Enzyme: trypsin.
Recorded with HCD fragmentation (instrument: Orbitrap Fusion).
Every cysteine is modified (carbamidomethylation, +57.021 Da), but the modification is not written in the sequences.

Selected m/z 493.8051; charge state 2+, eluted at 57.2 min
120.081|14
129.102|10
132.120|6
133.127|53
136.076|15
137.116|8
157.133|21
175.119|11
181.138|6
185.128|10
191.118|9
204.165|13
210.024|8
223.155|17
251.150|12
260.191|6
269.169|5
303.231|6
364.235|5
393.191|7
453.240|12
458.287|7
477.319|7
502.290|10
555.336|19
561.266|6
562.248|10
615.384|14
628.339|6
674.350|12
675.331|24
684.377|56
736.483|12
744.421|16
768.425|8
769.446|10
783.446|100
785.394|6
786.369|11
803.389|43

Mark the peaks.
| m/z | ion |
|---|---|
| 120.081 | immonium F |
| 181.138 | y1 |
| 204.165 | b2 |
| 303.231 | b3 |
| 458.287 | y7²⁺ |
| 555.336 | y4 |
| 684.377 | y5 |
| 783.446 | y6 |

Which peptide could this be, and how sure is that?
AK[+4.0251]VEFNIR[+6.0201] - 0.99

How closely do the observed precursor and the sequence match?
Calculation gives m/z 493.8050, hence an error of +0.2 ppm.